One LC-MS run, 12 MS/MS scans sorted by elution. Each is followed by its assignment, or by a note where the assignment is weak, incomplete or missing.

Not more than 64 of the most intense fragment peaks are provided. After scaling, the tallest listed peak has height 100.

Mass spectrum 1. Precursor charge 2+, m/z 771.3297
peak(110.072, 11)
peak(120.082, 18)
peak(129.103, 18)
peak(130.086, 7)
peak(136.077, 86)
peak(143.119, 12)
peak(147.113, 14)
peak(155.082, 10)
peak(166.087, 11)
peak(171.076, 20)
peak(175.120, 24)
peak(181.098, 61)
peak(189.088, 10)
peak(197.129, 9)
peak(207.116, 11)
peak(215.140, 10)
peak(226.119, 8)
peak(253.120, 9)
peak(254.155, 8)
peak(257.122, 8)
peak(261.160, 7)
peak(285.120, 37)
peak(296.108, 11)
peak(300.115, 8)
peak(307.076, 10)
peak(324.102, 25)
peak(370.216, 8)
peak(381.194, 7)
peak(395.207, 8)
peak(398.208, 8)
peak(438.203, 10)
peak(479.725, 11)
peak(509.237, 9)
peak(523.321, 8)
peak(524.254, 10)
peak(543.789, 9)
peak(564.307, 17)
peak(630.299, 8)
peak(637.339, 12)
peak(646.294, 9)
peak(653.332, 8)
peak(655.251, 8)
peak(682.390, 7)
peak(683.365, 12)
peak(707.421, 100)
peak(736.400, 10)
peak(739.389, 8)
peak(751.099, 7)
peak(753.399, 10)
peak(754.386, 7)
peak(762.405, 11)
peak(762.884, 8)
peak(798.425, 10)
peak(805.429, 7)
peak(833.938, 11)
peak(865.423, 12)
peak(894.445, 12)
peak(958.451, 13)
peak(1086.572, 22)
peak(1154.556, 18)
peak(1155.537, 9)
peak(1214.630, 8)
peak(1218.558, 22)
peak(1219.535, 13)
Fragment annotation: 110.07 = immonium H | 120.08 = immonium F | 136.08 = immonium Y | 166.09 = y1 | 253.12 = y2 | 296.11 = a2 | 324.10 = b2 | 564.31 = y5 | 683.37 = y6-H2O | 798.43 = y7 | 1154.56 = y11-CH4SO | 1218.56 = y11
Peptide call: YC[Carbamidomethyl]GTDM[Oxidation]PHPITSF, probability 0.65

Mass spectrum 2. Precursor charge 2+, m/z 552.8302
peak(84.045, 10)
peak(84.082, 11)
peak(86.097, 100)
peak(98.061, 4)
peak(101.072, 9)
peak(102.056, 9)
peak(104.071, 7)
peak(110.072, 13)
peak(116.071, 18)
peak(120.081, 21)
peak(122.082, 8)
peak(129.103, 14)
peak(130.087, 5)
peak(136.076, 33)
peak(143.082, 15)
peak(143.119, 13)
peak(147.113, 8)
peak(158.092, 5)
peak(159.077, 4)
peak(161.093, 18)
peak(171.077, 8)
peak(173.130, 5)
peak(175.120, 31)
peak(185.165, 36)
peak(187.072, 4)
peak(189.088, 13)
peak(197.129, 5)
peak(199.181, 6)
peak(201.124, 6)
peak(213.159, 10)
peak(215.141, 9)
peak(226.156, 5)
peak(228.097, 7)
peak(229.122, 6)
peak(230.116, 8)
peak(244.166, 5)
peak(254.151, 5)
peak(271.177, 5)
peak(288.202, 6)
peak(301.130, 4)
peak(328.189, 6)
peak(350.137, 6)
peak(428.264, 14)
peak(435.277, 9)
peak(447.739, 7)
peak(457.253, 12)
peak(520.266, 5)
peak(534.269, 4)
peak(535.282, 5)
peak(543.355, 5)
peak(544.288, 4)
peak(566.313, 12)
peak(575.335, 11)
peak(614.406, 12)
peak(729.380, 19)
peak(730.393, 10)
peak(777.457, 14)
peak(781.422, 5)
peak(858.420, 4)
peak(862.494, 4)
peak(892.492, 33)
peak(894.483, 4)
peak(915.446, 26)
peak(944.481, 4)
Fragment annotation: 86.10 = immonium L/I | 136.08 = immonium Y | 158.09 = y1-NH3 | 175.12 = y1 | 185.17 = a2 | 213.16 = b2 | 271.18 = y2-NH3 | 288.20 = y2 | 328.19 = b3 | 350.14 = internal-DYA | 457.25 = b8-NH3^2 | 543.36 = y4 | 614.41 = y5 | 777.46 = y6 | 892.49 = y7
Peptide call: VIDYAVK[Formyl]IR, probability 0.90

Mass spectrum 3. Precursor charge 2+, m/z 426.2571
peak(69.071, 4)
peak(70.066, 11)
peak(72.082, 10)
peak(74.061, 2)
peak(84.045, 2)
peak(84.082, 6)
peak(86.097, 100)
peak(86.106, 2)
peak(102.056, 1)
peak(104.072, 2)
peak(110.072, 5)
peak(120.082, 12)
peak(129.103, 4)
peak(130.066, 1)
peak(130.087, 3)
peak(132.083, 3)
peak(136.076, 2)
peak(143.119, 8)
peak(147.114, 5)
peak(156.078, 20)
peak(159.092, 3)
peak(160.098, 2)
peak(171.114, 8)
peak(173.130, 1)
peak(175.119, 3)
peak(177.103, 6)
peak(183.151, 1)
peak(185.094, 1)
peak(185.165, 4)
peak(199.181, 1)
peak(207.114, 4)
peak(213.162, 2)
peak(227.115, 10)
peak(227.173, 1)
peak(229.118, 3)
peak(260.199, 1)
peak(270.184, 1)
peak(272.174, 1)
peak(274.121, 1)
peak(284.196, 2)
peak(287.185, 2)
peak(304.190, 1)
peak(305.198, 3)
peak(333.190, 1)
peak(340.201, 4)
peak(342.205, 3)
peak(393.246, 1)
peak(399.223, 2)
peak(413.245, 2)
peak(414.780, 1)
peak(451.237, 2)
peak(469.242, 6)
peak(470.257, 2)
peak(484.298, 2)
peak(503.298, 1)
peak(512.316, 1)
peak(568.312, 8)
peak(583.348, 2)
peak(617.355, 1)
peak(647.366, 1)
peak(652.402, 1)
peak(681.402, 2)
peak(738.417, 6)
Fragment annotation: 72.08 = immonium V | 84.05 = immonium E-H2O | 86.10 = immonium L/I | 102.06 = immonium E | 110.07 = immonium H | 143.12 = a2 | 156.08 = y1 | 171.11 = b2 | 185.17 = internal-IV-CO | 213.16 = internal-IV | 227.12 = y2 | 229.12 = internal-VE | 270.18 = internal-GIV | 284.20 = b3 | 340.20 = y3 | 342.21 = internal-IVE | 413.25 = internal-VELA | 451.24 = y4-H2O | 469.24 = y4 | 512.32 = b5 | 568.31 = y5 | 681.40 = y6 | 738.42 = y7
Peptide call: IGIVELAH, probability 0.99

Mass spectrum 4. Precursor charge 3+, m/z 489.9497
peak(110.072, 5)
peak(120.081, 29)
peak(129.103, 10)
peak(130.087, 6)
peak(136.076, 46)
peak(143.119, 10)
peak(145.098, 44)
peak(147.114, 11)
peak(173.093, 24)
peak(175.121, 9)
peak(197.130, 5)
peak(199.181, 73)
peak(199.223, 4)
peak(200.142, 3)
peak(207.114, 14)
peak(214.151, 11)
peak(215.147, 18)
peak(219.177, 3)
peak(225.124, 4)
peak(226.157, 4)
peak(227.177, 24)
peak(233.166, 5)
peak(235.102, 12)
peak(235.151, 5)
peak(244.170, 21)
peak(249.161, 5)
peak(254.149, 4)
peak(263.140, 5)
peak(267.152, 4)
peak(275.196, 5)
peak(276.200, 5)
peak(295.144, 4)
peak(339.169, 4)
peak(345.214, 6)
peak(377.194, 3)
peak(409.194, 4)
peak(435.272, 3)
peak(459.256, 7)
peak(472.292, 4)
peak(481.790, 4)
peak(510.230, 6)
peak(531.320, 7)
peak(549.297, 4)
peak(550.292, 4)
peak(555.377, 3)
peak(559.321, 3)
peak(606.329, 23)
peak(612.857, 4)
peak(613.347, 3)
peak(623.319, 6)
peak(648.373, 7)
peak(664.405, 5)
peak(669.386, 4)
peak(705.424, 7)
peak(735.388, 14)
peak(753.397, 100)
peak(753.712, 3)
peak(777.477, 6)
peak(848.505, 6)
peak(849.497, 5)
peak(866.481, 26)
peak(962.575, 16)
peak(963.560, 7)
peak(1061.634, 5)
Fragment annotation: 120.08 = immonium F | 129.10 = y1-H2O | 130.09 = y1-NH3 | 136.08 = immonium Y | 145.10 = a2 | 147.11 = y1 | 173.09 = b2 | 197.13 = y3^2 | 481.79 = y8^2 | 531.32 = y9^2 | 612.86 = y10^2 | 648.37 = y11^2 | 664.41 = y5 | 962.58 = y8 | 1061.63 = y9
Peptide call: TAAYVNAIEK[Methyl]VFK, probability 0.65; or TAAYVNAIE[Methyl]KVFK, probability 0.25
Localization is not certain.

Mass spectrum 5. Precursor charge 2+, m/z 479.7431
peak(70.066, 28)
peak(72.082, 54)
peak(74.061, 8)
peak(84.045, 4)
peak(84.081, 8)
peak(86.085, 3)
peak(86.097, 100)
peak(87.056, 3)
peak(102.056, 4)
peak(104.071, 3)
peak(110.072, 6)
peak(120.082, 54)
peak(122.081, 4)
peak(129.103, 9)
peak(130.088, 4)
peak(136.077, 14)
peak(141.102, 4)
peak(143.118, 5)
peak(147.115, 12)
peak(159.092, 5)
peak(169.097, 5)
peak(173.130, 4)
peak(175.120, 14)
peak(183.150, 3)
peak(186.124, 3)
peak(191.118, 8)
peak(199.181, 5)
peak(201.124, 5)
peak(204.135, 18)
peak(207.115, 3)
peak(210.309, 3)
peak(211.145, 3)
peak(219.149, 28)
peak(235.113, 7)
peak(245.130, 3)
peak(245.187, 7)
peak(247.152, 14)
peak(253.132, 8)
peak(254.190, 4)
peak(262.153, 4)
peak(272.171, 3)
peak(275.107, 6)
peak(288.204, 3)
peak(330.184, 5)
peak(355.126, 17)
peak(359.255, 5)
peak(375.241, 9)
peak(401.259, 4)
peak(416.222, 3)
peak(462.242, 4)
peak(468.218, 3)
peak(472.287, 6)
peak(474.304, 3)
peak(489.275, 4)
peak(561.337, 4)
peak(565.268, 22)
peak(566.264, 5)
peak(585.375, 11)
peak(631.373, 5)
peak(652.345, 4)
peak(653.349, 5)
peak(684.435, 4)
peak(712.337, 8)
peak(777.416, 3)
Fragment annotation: 70.07 = immonium P | 72.08 = immonium V | 84.08 = immonium K-NH3 | 86.10 = immonium L/I | 120.08 = immonium F | 129.10 = y1-H2O | 130.09 = y1-NH3 | 147.12 = y1 | 183.15 = internal-PL-CO | 186.12 = y2-H2O | 204.14 = y2 | 211.15 = internal-PL | 219.15 = a2 | 245.13 = internal-FP | 355.13 = y3 | 468.22 = y4 | 565.27 = y5 | 712.34 = y6
Peptide call: VFFPLC[Trioxidation]GK, probability 0.90

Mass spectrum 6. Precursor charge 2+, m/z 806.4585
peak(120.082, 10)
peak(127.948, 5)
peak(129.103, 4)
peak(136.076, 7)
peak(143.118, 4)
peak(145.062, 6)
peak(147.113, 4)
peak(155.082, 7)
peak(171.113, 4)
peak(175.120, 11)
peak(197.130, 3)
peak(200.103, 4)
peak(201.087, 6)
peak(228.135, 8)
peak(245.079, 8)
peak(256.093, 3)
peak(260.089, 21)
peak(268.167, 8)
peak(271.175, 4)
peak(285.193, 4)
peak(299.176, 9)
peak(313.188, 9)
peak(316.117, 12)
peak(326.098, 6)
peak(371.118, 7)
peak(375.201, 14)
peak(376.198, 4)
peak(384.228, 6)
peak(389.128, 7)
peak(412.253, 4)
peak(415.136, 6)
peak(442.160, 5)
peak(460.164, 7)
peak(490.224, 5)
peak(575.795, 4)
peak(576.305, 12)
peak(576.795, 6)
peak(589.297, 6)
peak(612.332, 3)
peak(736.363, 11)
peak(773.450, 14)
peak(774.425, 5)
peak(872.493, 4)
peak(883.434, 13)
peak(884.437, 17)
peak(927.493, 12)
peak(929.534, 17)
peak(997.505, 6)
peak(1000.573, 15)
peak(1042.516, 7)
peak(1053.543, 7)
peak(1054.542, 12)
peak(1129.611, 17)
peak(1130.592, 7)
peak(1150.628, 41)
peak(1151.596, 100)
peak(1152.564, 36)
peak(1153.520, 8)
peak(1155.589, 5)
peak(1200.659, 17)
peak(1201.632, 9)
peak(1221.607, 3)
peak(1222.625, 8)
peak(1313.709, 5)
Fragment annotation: 129.10 = y1-H2O | 143.12 = a2 | 147.11 = y1 | 171.11 = b2 | 228.14 = b3 | 271.18 = a4 | 299.18 = b4 | 412.25 = b5 | 612.33 = b7 | 773.45 = y7 | 872.49 = y8 | 929.53 = y9 | 1000.57 = y10 | 1129.61 = y11 | 1200.66 = y12 | 1313.71 = y13
Peptide call: VAGALAEAGVGLE[Methyl]EIAK, probability 0.40; or VAGALAEAGVGLEE[Methyl]IAK, probability 0.40
Localization is not certain.

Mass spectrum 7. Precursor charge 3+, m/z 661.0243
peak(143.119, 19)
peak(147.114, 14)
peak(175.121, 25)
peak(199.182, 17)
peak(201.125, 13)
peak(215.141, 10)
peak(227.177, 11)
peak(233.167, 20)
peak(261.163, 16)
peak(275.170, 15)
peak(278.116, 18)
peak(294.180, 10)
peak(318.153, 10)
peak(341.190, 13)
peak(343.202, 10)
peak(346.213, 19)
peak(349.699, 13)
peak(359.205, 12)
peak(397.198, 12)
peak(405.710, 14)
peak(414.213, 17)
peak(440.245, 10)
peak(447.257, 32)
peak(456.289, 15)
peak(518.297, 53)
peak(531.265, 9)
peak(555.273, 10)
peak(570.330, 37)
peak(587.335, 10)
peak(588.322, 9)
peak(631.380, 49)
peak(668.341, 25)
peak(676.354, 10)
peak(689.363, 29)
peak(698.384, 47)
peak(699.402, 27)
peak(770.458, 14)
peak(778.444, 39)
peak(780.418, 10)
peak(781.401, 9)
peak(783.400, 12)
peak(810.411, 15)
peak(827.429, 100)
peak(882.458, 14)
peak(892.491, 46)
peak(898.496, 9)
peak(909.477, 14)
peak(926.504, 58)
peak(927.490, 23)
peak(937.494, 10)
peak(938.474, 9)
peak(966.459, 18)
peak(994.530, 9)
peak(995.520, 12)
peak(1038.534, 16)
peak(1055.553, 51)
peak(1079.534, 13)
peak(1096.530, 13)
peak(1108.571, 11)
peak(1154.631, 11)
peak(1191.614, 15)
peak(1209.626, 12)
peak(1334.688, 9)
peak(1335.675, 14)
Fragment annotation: 147.11 = y1 | 201.13 = y2-NH3 | 233.17 = internal-FL-CO | 261.16 = internal-FL | 275.17 = y3 | 278.12 = internal-YN | 341.19 = b6-NH3^2 | 343.20 = b3 | 346.21 = y4 | 349.70 = b6^2 | 405.71 = b7-NH3^2 | 414.21 = b7^2 | 447.26 = y5 | 456.29 = b4 | 518.30 = y6 | 570.33 = b5 | 631.38 = y7 | 698.38 = b6 | 778.44 = y8 | 810.41 = b7-NH3 | 827.43 = b7 | 882.46 = b16^2 | 892.49 = y9 | 909.48 = b8-NH3 | 926.50 = b8 | 1038.53 = y10-NH3 | 1055.55 = y10 | 1154.63 = y11
Peptide call: AK[Dimethyl]DINQEVYNFLATAGAK, probability 0.85

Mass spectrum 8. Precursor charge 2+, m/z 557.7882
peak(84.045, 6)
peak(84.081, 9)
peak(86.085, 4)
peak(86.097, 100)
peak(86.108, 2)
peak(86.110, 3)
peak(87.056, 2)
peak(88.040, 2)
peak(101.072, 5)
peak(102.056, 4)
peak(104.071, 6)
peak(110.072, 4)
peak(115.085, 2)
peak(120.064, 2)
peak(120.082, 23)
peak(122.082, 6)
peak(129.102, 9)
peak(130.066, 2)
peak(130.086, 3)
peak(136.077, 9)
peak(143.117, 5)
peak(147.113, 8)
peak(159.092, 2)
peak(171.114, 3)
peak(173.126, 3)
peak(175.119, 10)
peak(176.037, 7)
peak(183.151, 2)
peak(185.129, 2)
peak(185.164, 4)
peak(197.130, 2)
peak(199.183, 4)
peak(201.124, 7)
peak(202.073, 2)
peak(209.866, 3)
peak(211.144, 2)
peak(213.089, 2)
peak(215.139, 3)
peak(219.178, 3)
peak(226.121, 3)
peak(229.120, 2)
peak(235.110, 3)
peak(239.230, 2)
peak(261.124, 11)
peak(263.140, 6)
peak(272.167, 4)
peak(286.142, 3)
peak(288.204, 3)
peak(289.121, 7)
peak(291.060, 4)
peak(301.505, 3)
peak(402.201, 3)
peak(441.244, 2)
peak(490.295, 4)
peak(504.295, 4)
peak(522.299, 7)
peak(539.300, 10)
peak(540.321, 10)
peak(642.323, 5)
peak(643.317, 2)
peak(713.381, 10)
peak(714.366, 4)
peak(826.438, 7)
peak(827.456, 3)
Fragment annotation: 84.08 = immonium K-NH3 | 86.10 = immonium L/I | 87.06 = immonium N | 120.08 = immonium F | 129.10 = y1-H2O | 130.09 = y1-NH3 | 147.11 = y1 | 176.04 = b1 | 185.13 = internal-LA | 261.12 = a2 | 289.12 = b2 | 402.20 = b3 | 441.24 = y3 | 642.32 = y5 | 826.44 = y7
Peptide call: [Formyl]-M[Oxidation]ILASNFFK, probability 0.45

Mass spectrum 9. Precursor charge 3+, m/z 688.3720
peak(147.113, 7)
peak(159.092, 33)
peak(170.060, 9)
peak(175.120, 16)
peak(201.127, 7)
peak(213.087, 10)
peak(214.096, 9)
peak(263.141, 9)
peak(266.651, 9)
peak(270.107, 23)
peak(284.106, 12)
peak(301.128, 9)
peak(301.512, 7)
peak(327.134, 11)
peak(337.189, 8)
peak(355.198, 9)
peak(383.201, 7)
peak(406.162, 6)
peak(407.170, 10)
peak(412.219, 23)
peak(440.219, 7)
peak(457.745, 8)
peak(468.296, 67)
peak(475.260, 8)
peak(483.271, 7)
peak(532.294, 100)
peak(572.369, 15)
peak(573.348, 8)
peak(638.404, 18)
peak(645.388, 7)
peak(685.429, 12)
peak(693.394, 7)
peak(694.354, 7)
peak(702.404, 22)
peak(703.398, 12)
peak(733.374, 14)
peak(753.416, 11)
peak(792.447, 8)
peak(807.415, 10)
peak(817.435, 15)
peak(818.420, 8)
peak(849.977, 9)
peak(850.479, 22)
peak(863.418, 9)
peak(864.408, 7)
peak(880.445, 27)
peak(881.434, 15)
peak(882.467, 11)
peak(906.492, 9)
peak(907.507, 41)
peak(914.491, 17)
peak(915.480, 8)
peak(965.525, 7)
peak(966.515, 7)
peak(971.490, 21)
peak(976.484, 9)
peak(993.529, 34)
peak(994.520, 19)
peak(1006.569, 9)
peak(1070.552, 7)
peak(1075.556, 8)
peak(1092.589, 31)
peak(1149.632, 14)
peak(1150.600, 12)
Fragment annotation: 159.09 = immonium W | 175.12 = y1 | 213.09 = internal-PD | 266.65 = y4^2 | 284.11 = b2-NH3 | 301.13 = b2 | 327.13 = internal-GPDG | 457.75 = y8^2 | 468.30 = y4-CH4SO | 532.29 = y4 | 638.40 = y6-CH4SO | 645.39 = y5 | 702.40 = y6 | 733.37 = b5 | 817.44 = y7 | 850.48 = y8-CH4SO | 863.42 = b6-NH3 | 880.45 = b6 | 907.51 = y9-CH4SO | 914.49 = y8 | 965.53 = a7 | 971.49 = y9 | 976.48 = b7-NH3 | 993.53 = b7 | 1006.57 = y10-CH4SO | 1070.55 = y10 | 1075.56 = b8-NH3 | 1092.59 = b8 | 1149.63 = b9
Peptide call: WNFEK[Dimethyl]FLVGPDGIPIM[Oxidation]R, probability 0.70; or WNFEK[Dimethyl]FLVGPDGIP[Oxidation]IMR, probability 0.15
Localization is not certain.

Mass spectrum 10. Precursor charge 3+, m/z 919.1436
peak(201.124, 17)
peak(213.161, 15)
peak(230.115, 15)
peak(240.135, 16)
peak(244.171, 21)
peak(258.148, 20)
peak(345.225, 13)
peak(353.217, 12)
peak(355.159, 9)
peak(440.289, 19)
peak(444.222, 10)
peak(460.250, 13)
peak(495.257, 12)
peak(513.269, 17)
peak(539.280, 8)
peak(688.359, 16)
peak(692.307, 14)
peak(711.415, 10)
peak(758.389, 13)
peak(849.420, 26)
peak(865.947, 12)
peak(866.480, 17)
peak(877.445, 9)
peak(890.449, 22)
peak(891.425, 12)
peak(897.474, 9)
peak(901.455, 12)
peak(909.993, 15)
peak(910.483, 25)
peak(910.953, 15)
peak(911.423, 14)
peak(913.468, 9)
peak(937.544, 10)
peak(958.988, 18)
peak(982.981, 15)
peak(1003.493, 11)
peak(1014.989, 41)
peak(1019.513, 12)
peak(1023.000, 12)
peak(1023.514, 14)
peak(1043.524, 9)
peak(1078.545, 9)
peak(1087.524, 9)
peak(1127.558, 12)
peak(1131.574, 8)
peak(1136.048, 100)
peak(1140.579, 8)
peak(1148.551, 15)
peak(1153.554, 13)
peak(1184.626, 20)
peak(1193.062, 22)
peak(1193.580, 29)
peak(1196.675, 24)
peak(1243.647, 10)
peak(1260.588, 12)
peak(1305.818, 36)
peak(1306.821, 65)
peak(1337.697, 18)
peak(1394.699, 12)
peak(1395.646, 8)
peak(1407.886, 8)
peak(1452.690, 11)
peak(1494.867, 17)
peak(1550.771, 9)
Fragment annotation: 240.14 = b3-H2O | 258.15 = b3 | 345.23 = y3 | 353.22 = b4-H2O | 355.16 = internal-PEQ | 460.25 = y4 | 688.36 = y6 | 865.95 = y15^2 | 913.47 = p-NH3^3 | 958.99 = y16^2 | 1003.49 = y9 | 1023.00 = y17^2 | 1078.55 = y18-H2O^2 | 1087.52 = y18^2 | 1127.56 = y19-NH3^2 | 1131.57 = y10 | 1136.05 = y19^2 | 1260.59 = y11
Peptide call: GISLNPEQWSQLK[Methyl]EQISDIDDAVR, probability 0.80

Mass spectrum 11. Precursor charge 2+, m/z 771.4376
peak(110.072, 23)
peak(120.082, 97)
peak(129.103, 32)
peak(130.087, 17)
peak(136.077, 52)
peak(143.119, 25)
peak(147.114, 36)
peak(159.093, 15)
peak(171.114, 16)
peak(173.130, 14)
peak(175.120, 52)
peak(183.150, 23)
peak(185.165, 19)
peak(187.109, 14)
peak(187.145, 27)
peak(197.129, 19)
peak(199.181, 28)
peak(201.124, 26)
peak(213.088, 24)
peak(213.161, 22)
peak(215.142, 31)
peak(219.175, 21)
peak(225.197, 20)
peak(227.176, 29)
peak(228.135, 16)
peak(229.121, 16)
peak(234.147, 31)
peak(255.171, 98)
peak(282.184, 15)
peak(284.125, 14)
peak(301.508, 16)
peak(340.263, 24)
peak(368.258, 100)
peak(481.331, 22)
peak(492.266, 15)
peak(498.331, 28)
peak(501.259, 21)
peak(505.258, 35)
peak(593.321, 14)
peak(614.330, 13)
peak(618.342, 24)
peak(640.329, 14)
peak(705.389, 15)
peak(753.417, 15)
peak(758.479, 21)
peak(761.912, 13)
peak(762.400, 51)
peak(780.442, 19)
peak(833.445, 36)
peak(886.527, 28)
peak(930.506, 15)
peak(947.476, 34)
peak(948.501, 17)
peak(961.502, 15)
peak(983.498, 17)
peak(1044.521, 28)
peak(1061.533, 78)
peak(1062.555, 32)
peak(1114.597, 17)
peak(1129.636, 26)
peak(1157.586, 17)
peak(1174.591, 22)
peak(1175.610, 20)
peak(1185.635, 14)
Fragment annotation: 129.10 = y1-H2O | 130.09 = y1-NH3 | 147.11 = y1 | 227.18 = a2 | 234.15 = y2 | 255.17 = b2 | 340.26 = a3 | 368.26 = b3 | 481.33 = b4 | 505.26 = y5 | 618.34 = y6 | 705.39 = y7 | 762.40 = y8 | 833.45 = y9 | 947.48 = y10 | 1061.53 = y11 | 1157.59 = y12-NH3 | 1174.59 = y12
Peptide call: [Formyl]-LLLINNAGSLGDVSK, probability 0.85

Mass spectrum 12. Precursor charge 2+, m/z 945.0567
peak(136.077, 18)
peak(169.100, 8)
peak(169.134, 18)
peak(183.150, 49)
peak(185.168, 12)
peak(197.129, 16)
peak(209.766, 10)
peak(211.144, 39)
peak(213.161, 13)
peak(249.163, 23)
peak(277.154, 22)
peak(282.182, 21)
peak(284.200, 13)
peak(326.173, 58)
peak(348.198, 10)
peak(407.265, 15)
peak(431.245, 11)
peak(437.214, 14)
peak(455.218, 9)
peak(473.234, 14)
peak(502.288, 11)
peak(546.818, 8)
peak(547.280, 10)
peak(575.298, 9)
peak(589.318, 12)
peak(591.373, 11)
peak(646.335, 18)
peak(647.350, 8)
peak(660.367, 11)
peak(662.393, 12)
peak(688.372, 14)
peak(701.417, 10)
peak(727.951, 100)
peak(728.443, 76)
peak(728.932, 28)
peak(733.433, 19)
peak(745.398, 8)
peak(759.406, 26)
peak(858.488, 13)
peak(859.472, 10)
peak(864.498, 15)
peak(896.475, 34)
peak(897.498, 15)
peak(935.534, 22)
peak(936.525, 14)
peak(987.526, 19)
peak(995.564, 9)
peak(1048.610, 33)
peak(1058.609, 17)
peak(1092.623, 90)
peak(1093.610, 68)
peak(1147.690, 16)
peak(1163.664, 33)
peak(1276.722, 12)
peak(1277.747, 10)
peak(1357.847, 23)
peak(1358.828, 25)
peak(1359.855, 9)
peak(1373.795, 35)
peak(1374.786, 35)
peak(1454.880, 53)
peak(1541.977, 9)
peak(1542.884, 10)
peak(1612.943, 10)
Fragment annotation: 136.08 = immonium Y | 249.16 = a2 | 277.15 = b2 | 284.20 = internal-VIA | 348.20 = b3 | 407.27 = internal-PPLV | 701.42 = y7 | 727.95 = y14^2 | 864.50 = y8 | 935.53 = y9 | 936.53 = p-NH3^2 | 1048.61 = y10 | 1147.69 = y11 | 1357.85 = y13 | 1454.88 = y14 | 1612.94 = y16
Peptide call: YLASPPLVIAYAIAGTIR, probability 0.99

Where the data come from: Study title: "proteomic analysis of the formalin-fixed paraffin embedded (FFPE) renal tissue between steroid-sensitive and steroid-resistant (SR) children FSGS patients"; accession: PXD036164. Species sampled: Homo sapiens. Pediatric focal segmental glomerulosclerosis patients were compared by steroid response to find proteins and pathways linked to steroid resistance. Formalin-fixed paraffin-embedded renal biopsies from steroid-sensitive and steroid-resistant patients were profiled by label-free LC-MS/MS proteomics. Experimental condition: material: kidney biopsy, formalin-fixed paraffin-embedded; clinical group: focal segmental glomerulosclerosis (children). Proteolytic enzyme: trypsin. Data were collected with HCD fragmentation on Q Exactive HF.